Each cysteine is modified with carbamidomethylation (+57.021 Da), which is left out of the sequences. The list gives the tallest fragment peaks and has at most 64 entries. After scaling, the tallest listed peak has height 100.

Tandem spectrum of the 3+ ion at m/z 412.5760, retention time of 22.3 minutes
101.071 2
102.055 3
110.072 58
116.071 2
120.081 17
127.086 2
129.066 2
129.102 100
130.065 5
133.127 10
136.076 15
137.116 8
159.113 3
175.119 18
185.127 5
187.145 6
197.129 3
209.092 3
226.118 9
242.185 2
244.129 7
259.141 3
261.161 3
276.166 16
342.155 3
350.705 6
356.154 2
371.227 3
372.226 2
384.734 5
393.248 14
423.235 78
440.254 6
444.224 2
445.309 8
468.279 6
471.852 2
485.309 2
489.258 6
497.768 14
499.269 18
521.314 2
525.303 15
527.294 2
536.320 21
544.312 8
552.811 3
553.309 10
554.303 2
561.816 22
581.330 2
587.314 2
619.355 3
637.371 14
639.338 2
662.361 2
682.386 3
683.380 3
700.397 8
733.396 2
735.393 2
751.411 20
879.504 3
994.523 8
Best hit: LKDKNTLFTR - 0.99
Modifications: none
Theoretical neutral mass: 1234.7034 Da
Error: +2.3 ppm
Explained intensity: 48%
Backbone bonds with an ion: 9 of 9
Protein: Structural maintenance of chromosomes flexible hinge domain-containing protein 1 (SMCHD1, A6NHR9)
Position in protein: 535-544
Measured neutral mass: 1234.706 Da
Order not shown by the fragments: none
Ion assignments:
101.071 2 ?
102.055 3 ?
110.072 58 ?
116.071 2 ?
120.081 17 immonium F
127.086 2 ?
129.066 2 ?
129.102 100 ?
130.065 5 ?
133.127 10 ?
136.076 15 ?
137.116 8 ?
159.113 3 ?
175.119 18 y1
185.127 5 ?
187.145 6 ?
197.129 3 ?
209.092 3 ?
226.118 9 ?
242.185 2 b2
244.129 7 internal-KD
259.141 3 y2-NH3
261.161 3 internal-LF
276.166 16 y2
342.155 3 ?
350.705 6 b6++
356.154 2 ?
371.227 3 ?
372.226 2 internal-KDK
384.734 5 ?
393.248 14 ?
423.235 78 y3
440.254 6 y7++
444.224 2 ?
445.309 8 ?
468.279 6 b4-NH3
471.852 2 ?
485.309 2 b4
489.258 6 y8-NH3++
497.768 14 y8++
499.269 18 ?
521.314 2 ?
525.303 15 ?
527.294 2 ?
536.320 21 y4
544.312 8 ?
552.811 3 y9-H2O++
553.309 10 y9-NH3++
554.303 2 ?
561.816 22 y9++
581.330 2 ?
587.314 2 ?
619.355 3 y5-H2O
637.371 14 y5
639.338 2 ?
662.361 2 ?
682.386 3 b6-H2O
683.380 3 b6-NH3
700.397 8 b6
733.396 2 y6-H2O
735.393 2 ?
751.411 20 y6
879.504 3 y7
994.523 8 y8

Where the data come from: Taxon: Homo sapiens. The sample: extract: whole proteome; method: triplex SILAC (light/medium/heavy), basic reversed-phase fractionation, Q Exactive; silac mix: light lenalidomide 1 uM, medium lenalidomide 10 uM, heavy DMSO; fraction: 05. For digestion, trypsin was used. MS2 fragmentation method: HCD.